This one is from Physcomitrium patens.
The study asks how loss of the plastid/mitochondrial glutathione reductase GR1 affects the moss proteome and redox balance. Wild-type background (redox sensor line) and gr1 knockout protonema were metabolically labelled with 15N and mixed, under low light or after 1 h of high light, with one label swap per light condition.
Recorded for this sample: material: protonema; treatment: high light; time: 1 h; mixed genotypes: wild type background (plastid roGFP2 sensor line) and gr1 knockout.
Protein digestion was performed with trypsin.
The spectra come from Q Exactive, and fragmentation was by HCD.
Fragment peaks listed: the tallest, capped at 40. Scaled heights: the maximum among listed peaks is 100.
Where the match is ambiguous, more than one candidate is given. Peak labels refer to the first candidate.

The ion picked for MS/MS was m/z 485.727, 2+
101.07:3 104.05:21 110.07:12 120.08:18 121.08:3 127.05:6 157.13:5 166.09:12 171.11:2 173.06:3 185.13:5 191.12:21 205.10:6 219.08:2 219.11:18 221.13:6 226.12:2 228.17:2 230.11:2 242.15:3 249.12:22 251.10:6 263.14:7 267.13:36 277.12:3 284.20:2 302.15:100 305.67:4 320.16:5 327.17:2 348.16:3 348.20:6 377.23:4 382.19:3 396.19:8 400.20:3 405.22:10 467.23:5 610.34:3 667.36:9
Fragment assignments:
m/z 166.09: y1
m/z 263.14: y2
m/z 400.20: y3
m/z 610.34: y5
m/z 305.67: y5 2+
m/z 667.36: y6
m/z 173.06: b2
m/z 382.19: y3-H2O
m/z 348.20: internal PLH
m/z 405.22: internal GPLH
m/z 104.05: imm M
m/z 110.07: imm H
m/z 120.08: imm F
Possible peptides:
#1 GDMGPLHPF, 90%
Chemical formula: C44H63N11O12S; Monoisotopic mass: 969.4378 Da; Intensity explained: 28%; Backbone bonds with an ion: 6 of 8; Residues the ladder does not order: G1-D2, P5-L6